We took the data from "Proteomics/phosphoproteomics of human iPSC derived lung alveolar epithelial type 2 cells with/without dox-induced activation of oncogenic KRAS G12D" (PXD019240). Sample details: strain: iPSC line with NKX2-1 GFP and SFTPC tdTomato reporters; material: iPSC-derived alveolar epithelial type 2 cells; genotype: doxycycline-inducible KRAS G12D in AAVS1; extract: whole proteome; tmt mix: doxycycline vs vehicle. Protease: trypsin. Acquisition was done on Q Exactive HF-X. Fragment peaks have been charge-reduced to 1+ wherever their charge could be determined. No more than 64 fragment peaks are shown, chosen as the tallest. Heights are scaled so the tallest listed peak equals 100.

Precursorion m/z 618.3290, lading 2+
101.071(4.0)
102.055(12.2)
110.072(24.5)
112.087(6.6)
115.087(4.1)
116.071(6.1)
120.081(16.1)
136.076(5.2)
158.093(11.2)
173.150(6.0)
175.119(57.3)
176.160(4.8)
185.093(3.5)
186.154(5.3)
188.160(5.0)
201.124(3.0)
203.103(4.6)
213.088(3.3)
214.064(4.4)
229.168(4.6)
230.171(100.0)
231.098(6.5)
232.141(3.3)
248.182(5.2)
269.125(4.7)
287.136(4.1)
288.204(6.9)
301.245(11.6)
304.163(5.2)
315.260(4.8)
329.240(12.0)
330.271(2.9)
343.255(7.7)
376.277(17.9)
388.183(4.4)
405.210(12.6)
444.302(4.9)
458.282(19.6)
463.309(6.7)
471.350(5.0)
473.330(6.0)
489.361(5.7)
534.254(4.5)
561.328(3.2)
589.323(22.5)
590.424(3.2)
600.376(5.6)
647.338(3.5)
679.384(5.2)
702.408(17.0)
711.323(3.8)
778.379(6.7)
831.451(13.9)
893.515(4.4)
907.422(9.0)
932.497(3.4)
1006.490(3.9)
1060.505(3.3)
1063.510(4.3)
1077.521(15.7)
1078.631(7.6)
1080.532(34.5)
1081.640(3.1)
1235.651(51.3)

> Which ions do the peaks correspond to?
y1 = 175.12 | y2 = 304.16 | y3 = 405.21 | y4 = 534.25 | y5 = 647.34 | y6 = 778.38 | y7 = 907.42 | b1 = 329.24 | b2 = 458.28 | b3 = 589.32 | b4 = 702.41 | b5 = 831.45 | b6 = 932.50 | y1-NH3 = 158.09 | y2-NH3 = 287.14 | y3-NH3 = 388.18 | a1 = 301.25 | a3 = 561.33 | p = 1235.65 | imm E = 102.06 | imm R-NH3 = 112.09 | whole tag = 230.17

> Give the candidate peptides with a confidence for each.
{"[+229.1629]-VEMLETER": 0.99}

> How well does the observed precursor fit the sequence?
Error in ppm: +0.3 (calculated m/z 618.3288).